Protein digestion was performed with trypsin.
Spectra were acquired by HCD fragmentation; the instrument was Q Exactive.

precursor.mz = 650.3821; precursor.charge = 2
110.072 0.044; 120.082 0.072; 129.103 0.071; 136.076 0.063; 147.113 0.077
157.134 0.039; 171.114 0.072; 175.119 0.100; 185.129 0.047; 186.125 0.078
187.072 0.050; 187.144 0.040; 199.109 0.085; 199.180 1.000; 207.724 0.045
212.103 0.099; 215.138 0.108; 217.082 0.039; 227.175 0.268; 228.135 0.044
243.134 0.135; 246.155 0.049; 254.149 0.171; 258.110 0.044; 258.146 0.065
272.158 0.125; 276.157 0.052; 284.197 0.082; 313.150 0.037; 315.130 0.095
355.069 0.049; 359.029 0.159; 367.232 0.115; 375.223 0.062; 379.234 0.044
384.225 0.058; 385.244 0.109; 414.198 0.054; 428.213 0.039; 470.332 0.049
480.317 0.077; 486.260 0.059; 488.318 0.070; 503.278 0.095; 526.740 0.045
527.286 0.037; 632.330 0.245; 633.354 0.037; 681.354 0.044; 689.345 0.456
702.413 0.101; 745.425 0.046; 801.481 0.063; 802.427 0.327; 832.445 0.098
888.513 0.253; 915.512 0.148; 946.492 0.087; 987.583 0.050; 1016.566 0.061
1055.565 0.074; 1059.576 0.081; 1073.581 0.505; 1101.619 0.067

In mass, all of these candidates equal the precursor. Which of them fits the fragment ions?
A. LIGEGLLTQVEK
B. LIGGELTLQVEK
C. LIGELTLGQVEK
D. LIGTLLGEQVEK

D, i.e. LIGTLLGEQVEK. Per candidate, the matched b and y ions number 8 for A, 8 for B, 8 for C and 13 for D.

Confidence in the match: very high, 99%
Ion assignments:
m/z 199.180: a2
m/z 1073.581: y10
m/z 689.345: y6
m/z 802.427: y7
m/z 227.175: b2
m/z 632.330: y5
m/z 254.149: int IGT-H2O
m/z 915.512: y8
m/z 272.158: int IGT
m/z 367.232: b4-H2O
m/z 385.244: b4
m/z 215.138: int TL
m/z 315.130: int GEQ
m/z 503.278: y4
m/z 284.197: b3
m/z 147.113: y1
m/z 480.317: b5-H2O
m/z 1055.565: y10-H2O
m/z 171.114: int IG
m/z 129.103: y1-H2O
m/z 258.146: y2-H2O
m/z 375.223: y3
m/z 1016.566: y9
m/z 486.260: y4-NH3
m/z 414.198: int GEQV
m/z 276.157: y2
m/z 187.072: int GE
m/z 258.110: int EQ
m/z 228.135: int QV
m/z 187.144: int TL-CO
m/z 428.213: int LGEQ